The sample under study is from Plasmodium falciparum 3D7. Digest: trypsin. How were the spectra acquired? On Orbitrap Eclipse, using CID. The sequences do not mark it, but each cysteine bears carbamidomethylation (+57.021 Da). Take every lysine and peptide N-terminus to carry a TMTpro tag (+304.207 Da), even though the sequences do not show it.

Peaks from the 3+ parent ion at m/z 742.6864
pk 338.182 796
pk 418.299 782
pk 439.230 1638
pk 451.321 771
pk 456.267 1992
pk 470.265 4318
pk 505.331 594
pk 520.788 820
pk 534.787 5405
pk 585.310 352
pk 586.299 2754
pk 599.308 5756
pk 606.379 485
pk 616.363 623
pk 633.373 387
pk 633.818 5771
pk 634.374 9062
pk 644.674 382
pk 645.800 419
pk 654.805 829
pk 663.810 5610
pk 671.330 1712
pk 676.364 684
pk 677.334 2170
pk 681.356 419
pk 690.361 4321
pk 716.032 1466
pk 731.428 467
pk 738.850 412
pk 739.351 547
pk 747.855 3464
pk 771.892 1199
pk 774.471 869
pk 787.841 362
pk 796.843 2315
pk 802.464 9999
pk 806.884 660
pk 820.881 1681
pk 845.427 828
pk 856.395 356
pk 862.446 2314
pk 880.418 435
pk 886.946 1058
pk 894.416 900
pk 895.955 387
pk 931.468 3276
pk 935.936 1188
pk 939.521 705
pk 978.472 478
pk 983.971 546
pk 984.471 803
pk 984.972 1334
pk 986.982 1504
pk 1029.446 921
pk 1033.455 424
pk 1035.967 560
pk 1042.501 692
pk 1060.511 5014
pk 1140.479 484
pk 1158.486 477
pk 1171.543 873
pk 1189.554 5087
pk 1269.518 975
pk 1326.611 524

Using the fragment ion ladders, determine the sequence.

The precursor m/z of 742.6864 at charge 3+ translates to a neutral mass of 2225.037 Da.

We read the y series from the C-terminus, starting from water plus a proton (19.018):
y2 338.182: +319.164 = possibly R + Y
y3 439.230: +101.048 = T
y4 586.299: +147.069 = F
y6 862.446: +276.147 = possibly L/I + Y
y7 1029.446: +167.000 = S(+79.97)
y8 1158.486: +129.040 = E
Gap from the last y ion to MH+: 1067.56 = a gap, left open

Start at 1.007 (a proton) and follow the b series from the N-terminus:
b1 418.299: +417.292 = L/I with the terminal +304.21
b2 505.331: +87.032 = S
b3 634.374: +129.043 = E
b4 731.428: +97.054 = P
b5 802.464: +71.036 = A
b6 939.521: +137.057 = H

Between the cleavages of b 939.521 and y 1158.486, by the precursor mass: 129.04 = E

Reading, N- to C-terminus: LSEPAHEES[Phospho][276.147 Da]FT[319.164 Da] (unresolved stretches are given as masses). Read L as L or I.

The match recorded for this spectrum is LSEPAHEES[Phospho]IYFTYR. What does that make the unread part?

The gap of 276.147 is IY, calculated 276.147.
The gap of 319.164 is YR, calculated 319.164.
Its calculated mass is 2225.037 Da, and the precursor gives 2225.037.

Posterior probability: 99%
Explained peaks: 338.182 is y2, 418.299 is b1, 439.230 is y3, 470.265 is b6^2, 505.331 is b2, 534.787 is b7^2, 586.299 is y4, 599.308 is b8^2, 606.379 is a3, 616.363 is b3-H2O, 633.818 is b9-H3PO4^2, 634.374 is b3, 663.810 is y10-H3PO4^2, 690.361 is b10-H3PO4^2, 731.428 is b4, 739.351 is b10^2, 747.855 is y12-H3PO4^2, 771.892 is b11-H3PO4^2, 774.471 is a5, 787.841 is y12-H2O^2, 796.843 is y12^2, 802.464 is b5, 820.881 is b11^2, 845.427 is y6-NH3, 862.446 is y6, 894.416 is b12^2, 895.955 is b13-H3PO4^2, 931.468 is y7-H3PO4, 935.936 is b13-H2O^2, 939.521 is b6, 1029.446 is y7, 1060.511 is y8-H3PO4, 1140.479 is y8-H2O, 1158.486 is y8, 1189.554 is y9-H3PO4, 1269.518 is y9-H2O, 1326.611 is y10-H3PO4